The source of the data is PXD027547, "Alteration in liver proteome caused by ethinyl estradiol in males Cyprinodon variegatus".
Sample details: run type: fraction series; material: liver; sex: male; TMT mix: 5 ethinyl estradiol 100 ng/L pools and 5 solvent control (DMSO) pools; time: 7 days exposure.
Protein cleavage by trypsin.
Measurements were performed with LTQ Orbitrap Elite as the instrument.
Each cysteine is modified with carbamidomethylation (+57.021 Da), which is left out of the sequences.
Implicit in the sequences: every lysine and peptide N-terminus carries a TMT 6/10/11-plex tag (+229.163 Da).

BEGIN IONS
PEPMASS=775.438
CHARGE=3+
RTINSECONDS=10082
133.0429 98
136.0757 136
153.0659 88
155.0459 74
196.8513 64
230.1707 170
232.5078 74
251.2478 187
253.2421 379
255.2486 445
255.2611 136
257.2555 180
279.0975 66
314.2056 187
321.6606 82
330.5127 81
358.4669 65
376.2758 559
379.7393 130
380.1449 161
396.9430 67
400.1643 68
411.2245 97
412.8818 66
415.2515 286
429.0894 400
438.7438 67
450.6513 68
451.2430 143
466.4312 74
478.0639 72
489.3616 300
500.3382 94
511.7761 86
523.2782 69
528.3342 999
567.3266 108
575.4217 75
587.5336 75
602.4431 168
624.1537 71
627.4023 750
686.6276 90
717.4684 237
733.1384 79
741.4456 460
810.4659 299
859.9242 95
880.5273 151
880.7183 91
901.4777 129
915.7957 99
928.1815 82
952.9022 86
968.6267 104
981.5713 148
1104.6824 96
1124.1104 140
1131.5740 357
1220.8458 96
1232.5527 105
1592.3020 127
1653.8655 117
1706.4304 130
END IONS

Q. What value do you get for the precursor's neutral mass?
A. The calculation (m/z − 1.00728) × 3 returns 2323.292 Da.

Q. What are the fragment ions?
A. y1 at 376.2758; y2 at 489.3616; y3 at 602.4431; y4 at 717.4684; y5 at 880.5273; y6 at 981.5713; b2 at 415.2515; b3 at 528.3342; b4 at 627.4023; b5 at 741.4456; b6 at 901.4777; b8 at 1131.5740; a3 at 500.3382; YD internal at 279.0975; LVT internal at 314.2056; TYD internal at 380.1449; immonium C(cam) at 133.0429; immonium Y at 136.0757; cleaved tag at 230.1707

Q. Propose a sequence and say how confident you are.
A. NALVNCTELVTYDLIK
Confidence: 99%